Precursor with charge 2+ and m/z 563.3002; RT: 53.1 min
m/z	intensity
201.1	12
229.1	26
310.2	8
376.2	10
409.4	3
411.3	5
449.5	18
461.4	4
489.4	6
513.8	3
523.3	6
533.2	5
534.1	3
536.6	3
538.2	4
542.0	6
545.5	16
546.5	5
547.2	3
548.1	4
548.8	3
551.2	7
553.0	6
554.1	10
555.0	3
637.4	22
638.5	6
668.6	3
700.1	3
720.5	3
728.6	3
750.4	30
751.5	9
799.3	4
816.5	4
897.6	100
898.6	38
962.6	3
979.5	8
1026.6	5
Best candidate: VEFLNNVYK - 99%
Elemental formula: C53H80N12O15 | Bonds covered: 8 of 8 | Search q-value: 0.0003 | Neutral mass: 1124.586 Da
Peak identities: 310.2 is y2+ +YK, 409.4 is y3+ +V, 523.3 is y4+ +N, 637.4 is y5+ +N, 750.4 is y6+ +L, 897.6 is y7+ +F, 449.5 is y7++, 1026.6 is y8+ +E, 513.8 is y8++, 229.1 is b2+ +VE, 376.2 is b3+ +F, 489.4 is b4+ +L, 816.5 is b7+ +NNV, 979.5 is b8+ +Y, 962.6 is b8-NH3+, 201.1 is a2+, 461.4 is a4+, 554.1 is parent-H2O++, 638.5 is y5+ M+1, 751.5 is y6+ M+1, 898.6 is y7+ M+1

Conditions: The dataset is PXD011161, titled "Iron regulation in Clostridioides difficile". The sample derives from Clostridioides difficile 050-P50-2011. Sample conditions: material: cells (cytoplasmic proteome); genotype: wild type; treatment: high iron; dose: 15 µM iron; time: exponential growth phase; medium: Clostridium difficile minimal medium (CDMM). Proteolytic enzyme: trypsin. Fragmentation: CID; instrument: LTQ Orbitrap Elite. Fragment m/z values are accurate only to about 0.5.